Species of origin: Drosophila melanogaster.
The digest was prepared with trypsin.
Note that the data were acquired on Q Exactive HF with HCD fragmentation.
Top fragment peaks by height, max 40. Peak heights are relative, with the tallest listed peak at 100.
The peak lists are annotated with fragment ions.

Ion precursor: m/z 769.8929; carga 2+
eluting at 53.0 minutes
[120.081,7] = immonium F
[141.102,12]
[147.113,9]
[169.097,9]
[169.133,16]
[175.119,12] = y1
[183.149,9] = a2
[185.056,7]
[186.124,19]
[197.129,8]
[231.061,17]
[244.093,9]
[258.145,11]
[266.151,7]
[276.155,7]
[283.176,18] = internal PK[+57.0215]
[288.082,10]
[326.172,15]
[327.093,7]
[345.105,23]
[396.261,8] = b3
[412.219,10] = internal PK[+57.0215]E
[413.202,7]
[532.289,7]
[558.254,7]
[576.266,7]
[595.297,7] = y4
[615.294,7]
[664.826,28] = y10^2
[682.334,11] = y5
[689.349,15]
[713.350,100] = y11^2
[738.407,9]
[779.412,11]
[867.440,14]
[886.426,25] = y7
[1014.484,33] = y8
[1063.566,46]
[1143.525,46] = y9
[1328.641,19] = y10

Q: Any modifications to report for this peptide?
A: Yes, the peptide carries carbamidomethylation on K3.

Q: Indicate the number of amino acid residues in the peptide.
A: Peptide length = 12 residues.

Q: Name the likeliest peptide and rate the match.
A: IPK[+57.0215]EQGFSSFWR
Chance of being right: 90%

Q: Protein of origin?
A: ADP,ATP carrier protein (sesB, Q26365), residues 76 to 87 (other genes whose proteins hold it: 1).